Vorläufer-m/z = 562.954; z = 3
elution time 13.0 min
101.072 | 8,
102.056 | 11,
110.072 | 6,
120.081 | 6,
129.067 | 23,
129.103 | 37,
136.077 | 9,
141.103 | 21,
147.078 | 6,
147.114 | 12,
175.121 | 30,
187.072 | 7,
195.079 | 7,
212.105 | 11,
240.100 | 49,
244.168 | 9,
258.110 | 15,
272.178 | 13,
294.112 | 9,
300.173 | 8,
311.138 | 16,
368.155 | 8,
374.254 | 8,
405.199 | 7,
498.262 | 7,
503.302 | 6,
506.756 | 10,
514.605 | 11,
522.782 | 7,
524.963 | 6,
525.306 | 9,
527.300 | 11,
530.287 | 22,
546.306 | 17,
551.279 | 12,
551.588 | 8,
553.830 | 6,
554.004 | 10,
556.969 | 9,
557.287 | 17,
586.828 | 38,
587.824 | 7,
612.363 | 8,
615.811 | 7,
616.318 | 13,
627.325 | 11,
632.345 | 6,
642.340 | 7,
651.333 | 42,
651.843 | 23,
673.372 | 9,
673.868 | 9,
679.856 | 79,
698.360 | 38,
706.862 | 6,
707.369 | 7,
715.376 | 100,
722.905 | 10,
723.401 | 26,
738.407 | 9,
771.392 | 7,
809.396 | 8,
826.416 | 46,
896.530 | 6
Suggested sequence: EQAGELAREAEEARK (0.99)
Modified residues: none; Formula: C68H115N23O27; Bonds covered: 9 of 14; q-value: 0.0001; Organism: Acididesulfobacillus acetoxydans; Measured neutral mass: 1685.840 Da; Stretches of unproven order: E1-Q2, A7-A10, A13-R14
Annotated peaks: 715.376 is y13(2+) | 679.856 is y12(2+) | 240.100 is b2-18 | 651.333 is y11(2+) | 586.828 is y10(2+) | 129.103 is y1-18 | 129.067 is internal AG | 530.287 is y9(2+) | 557.287 is precursor-17(3+) | 311.138 is b3-18 | 258.110 is b2 | 147.114 is y1 | 102.056 is a1 | 101.072 is immonium Q | 374.254 is y3 | 368.155 is b4-18 | 707.369 is y13-17(2+)+i | 187.072 is internal GE | 642.340 is y11-18(2+) | 503.302 is y4 | 632.345 is y5 | 706.862 is y13-17(2+)

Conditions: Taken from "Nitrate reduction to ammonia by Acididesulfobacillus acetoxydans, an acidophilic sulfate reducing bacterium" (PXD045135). Sample from Acididesulfobacillus acetoxydans. Sample details: strain: DSM 29876; material: cells; medium: anoxic basal medium with glycerol and yeast extract; time: mid-exponential phase; treatment: sulfate as electron acceptor (20 mM sulfate). The protein sample was treated with trypsin for digestion. Spectra were recorded on Orbitrap Exploris 480 using HCD fragmentation.